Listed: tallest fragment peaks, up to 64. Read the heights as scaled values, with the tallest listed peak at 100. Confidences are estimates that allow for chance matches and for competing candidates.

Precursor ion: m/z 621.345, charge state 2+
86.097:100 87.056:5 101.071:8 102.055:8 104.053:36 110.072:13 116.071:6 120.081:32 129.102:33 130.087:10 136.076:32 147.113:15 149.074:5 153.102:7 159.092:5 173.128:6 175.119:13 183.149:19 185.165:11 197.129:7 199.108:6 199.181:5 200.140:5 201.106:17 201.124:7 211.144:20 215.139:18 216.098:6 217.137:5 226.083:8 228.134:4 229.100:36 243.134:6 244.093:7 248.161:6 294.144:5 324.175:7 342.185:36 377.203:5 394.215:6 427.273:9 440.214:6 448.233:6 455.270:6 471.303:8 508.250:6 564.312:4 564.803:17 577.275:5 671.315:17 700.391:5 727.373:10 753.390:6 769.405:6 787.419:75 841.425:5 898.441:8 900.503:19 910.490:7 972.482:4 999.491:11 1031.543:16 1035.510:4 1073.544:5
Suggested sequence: LPMLPLEATEK, probability 0.99
Chemical formula: C56H96N12O17S
Theoretical neutral mass: 1240.6737 Da
Matched intensity: 58%
Backbone bonds with an ion: 6 of 10
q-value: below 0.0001
Order not fixed by the main ion series: P5-A8, T9-E10
Identified fragments: y1 147.113, y3 377.203, y7 787.419, y7²⁺ 394.215, y8 900.503, y9 1031.543, y10²⁺ 564.803, b2 211.144, b3 342.185, b4 455.270, y1-H2O 129.102, y1-NH3 130.087, y7-H2O 769.405, b3-H2O 324.175, a2 183.149, a4 427.273, int. PM-CO 201.106, int. PM 229.100, imm L/I 86.097, imm E 102.055, imm M 104.053
Probable co-eluting peptide: ELTGGIYFGER (2+, m/z 621.31): y1 175.119, b2 243.134, y4 508.250, y5 671.315, y7 841.425, y8 898.441, y9 999.491

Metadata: Sample species: Maribacter sp. MAR_2009_72. The sample: strain: MAR_2009_72 (DSM 29384); material: cells; medium: HaHa_100V with 0.3 g/L casamino acids; treatment: galactose; dose: 2 g/L; time: harvest at OD600 0.25. Protein digestion was performed with trypsin. Setup: Q Exactive HF, HCD.